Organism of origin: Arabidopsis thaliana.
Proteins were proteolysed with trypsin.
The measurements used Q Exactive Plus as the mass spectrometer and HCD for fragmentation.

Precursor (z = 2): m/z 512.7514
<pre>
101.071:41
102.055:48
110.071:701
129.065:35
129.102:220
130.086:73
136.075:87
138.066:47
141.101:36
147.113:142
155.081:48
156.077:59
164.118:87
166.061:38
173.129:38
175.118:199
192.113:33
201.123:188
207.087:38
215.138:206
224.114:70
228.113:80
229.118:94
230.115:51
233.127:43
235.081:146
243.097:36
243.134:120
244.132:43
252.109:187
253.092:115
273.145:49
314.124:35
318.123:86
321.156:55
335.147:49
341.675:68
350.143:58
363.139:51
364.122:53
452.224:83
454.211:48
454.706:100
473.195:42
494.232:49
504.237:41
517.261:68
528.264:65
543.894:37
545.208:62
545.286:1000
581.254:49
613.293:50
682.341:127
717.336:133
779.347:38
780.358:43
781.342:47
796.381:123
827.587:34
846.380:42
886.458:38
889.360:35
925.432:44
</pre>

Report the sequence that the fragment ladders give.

The 2+ precursor ion, m/z 512.7514, has neutral mass 1023.488 Da.

Series: y; read from: C-terminus; start: water plus a proton (19.018):
y1 175.118: +156.100 = R
y2 335.147: +160.029 = C(+57.02)
y4 545.286: +210.139 = a gap that fits L/I + P (order open)
y5 682.341: +137.055 = H
y6 796.381: +114.040 = N
y7 925.432: +129.051 = E
From the end of the y ladder to the whole peptide (MH+): 99.06 = V

So far the sequence reads VENH<gap 210.139>C(+57.02)R, with masses in place of the unread parts.

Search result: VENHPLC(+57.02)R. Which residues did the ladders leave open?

- PL: calculated 210.137, observed 210.139
Whole peptide: calculated 1023.492 Da, measured 1023.488.

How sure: 99%
Ion assignments:
* 545.286 = y4
* 110.071 = H immonium
* 175.118 = y1
* 201.123 = a2
* 252.109 = int(NH)
* 682.341 = y5
* 796.381 = y6
* 454.706 = y7-NH3(2+)
* 229.118 = b2
* 318.123 = y2-NH3
* 224.114 = int(NH-CO)
* 341.675 = y5(2+)
* 528.264 = y4-NH3
* 273.145 = y4(2+)
* 335.147 = y2
* 454.211 = y7-H2O(2+)
* 102.055 = E immonium
* 925.432 = y7
* 504.237 = prec-NH3(2+)